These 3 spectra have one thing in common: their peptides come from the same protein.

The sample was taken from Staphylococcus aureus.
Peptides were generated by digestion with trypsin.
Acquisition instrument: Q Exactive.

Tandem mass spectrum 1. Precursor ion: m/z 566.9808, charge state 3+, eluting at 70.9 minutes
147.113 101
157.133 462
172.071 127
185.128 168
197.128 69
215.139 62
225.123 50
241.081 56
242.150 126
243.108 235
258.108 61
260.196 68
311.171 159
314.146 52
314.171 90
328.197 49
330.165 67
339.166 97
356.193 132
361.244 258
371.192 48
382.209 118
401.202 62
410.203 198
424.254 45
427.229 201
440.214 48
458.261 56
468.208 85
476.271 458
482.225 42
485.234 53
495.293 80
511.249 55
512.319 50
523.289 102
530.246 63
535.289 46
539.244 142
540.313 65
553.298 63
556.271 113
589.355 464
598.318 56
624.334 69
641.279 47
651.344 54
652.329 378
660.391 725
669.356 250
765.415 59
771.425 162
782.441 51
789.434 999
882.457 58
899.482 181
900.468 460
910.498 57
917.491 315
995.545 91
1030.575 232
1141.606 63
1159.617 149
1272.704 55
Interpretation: AIGNALELQEAIDTLK [99%]
Peak identities: 147.113 = y1 | 157.133 = a2 | 172.071 = internal GN | 185.128 = b2 | 197.128 = internal TL-H2O | 215.139 = internal TL | 242.150 = b3 | 243.108 = internal GNA | 258.108 = internal QE | 260.196 = y2 | 314.171 = internal ALE | 328.197 = a4 | 330.165 = internal IDT | 339.166 = b4-NH3 | 356.193 = b4 | 361.244 = y3 | 371.192 = internal ELQ | 401.202 = internal AIDT | 410.203 = b5-NH3 | 427.229 = b5 | 458.261 = y4-H2O | 476.271 = y4 | 512.319 = a6 | 523.289 = b6-NH3 | 540.313 = b6 | 589.355 = y5 | 651.344 = b7-H2O | 652.329 = b7-NH3 | 660.391 = y6 | 669.356 = b7 | 765.415 = b8-NH3 | 771.425 = y7-H2O | 782.441 = b8 | 789.434 = y7 | 899.482 = y8-H2O | 900.468 = y8-NH3 | 910.498 = b9 | 917.491 = y8 | 1030.575 = y9 | 1141.606 = y10-H2O | 1159.617 = y10 | 1272.704 = y11

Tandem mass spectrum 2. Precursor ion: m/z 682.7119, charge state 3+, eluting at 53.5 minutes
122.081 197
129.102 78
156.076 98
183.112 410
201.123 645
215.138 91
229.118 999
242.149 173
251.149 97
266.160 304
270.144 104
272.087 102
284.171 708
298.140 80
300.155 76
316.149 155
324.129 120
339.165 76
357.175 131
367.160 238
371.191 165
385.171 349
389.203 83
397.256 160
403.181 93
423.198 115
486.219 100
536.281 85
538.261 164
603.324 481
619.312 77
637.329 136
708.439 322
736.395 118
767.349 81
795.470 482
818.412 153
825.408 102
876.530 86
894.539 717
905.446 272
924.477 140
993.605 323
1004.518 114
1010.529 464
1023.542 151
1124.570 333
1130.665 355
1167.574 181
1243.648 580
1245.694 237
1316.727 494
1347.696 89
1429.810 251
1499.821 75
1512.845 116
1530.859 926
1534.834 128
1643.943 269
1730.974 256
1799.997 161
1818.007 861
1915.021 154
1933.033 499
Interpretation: LDSSITIADHVVSPTLIHK [99%]
Peak identities: 129.102 = y1-H2O | 201.123 = a2 | 215.138 = internal IT | 229.118 = b2 | 251.149 = internal IH | 266.160 = y2-H2O | 284.171 = y2 | 298.140 = b3-H2O | 300.155 = internal IAD | 316.149 = b3 | 324.129 = internal ADH | 385.171 = b4-H2O | 389.203 = internal SSIT | 397.256 = y3 | 403.181 = b4 | 423.198 = internal ADHV | 708.439 = y6 | 795.470 = y7 | 876.530 = y8-H2O | 894.539 = y8 | 993.605 = y9 | 1130.665 = y10 | 1245.694 = y11 | 1316.727 = y12 | 1429.810 = y13 | 1512.845 = y14-H2O | 1530.859 = y14 | 1643.943 = y15 | 1730.974 = y16 | 1799.997 = y17-H2O | 1818.007 = y17 | 1915.021 = y18-H2O | 1933.033 = y18

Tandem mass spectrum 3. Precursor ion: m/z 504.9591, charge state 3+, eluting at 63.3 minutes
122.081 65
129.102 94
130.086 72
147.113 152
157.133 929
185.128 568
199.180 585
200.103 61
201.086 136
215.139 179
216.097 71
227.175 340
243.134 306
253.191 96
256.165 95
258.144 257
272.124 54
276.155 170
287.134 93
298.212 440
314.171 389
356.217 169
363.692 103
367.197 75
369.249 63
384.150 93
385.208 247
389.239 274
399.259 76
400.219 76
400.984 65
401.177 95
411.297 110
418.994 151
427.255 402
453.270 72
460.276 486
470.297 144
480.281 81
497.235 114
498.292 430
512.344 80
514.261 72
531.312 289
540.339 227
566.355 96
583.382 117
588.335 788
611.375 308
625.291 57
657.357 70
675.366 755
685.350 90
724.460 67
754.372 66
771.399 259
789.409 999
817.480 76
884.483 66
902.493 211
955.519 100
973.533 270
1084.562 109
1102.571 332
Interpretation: ALLIEAINSGAALEK [99%]
Peak identities: 129.102 = y1-H2O | 130.086 = y1-NH3 | 147.113 = y1 | 157.133 = a2 | 185.128 = b2 | 199.180 = internal LL-CO | 200.103 = internal GAA | 201.086 = internal EA | 215.139 = internal IE-CO | 216.097 = internal SGA | 227.175 = internal LL | 243.134 = internal IE | 256.165 = internal AAL | 258.144 = y2-H2O | 276.155 = y2 | 287.134 = internal SGAA | 298.212 = b3 | 314.171 = internal IEA | 356.217 = internal LIE | 385.208 = internal AALE | 389.239 = y3 | 411.297 = b4 | 427.255 = internal LIEA | 460.276 = y4 | 512.344 = a5 | 531.312 = y5 | 540.339 = b5 | 583.382 = a6 | 588.335 = y6 | 611.375 = b6 | 657.357 = y7-H2O | 675.366 = y7 | 724.460 = b7 | 771.399 = y8-H2O | 789.409 = y8 | 884.483 = y9-H2O | 902.493 = y9 | 955.519 = y10-H2O | 973.533 = y10 | 1084.562 = y11-H2O | 1102.571 = y11

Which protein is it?
Pyrimidine-nucleoside phosphorylase (pdp, Q99SC3).

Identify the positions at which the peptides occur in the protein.
AIGNALELQEAIDTLK (246-261), ALLIEAINSGAALEK (294-308), LDSSITIADHVVSPTLIHK (411-429).

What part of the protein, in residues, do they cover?
The coverage comes to 50 of 433 residues, or 12%.